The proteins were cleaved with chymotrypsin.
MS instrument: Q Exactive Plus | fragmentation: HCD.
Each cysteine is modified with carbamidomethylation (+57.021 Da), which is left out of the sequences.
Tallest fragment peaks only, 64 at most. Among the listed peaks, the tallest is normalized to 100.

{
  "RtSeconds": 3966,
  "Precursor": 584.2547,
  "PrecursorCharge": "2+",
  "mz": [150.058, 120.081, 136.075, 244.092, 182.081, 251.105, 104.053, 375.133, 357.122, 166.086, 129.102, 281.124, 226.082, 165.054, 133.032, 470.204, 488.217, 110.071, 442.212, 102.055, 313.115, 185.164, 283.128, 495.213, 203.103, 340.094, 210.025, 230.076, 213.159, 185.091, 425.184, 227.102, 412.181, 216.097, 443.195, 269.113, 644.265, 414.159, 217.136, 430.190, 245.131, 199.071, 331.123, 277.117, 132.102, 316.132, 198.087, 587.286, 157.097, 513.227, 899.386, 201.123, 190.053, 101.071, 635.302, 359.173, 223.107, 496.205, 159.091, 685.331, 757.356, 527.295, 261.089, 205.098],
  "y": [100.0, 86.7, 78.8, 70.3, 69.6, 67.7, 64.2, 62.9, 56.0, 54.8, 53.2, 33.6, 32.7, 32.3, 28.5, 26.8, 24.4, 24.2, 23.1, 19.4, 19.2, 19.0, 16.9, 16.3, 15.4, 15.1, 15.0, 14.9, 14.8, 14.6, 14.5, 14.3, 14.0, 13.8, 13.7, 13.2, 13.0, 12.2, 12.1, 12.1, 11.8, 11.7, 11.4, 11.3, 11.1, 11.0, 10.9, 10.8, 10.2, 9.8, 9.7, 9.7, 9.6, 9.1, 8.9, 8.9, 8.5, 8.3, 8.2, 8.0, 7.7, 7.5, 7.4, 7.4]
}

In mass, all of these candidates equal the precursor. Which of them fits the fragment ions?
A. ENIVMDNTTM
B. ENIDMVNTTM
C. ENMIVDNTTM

C, ENMIVDNTTM. Tally of matched b and y ions: 4 for A, 3 for B and 6 for C.

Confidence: very strong
Annotation:
150.058,y1
244.092,b2
251.105,y2
104.053,imm. M
375.133,b3
357.122,b3-18
226.082,b2-18
470.204,b4-18
488.217,b4
102.055,a1
313.115,DNT-18 internal
216.097,a2
430.190,VDNT internal
331.123,DNT internal
587.286,b5
899.386,b8-18
359.173,NMI internal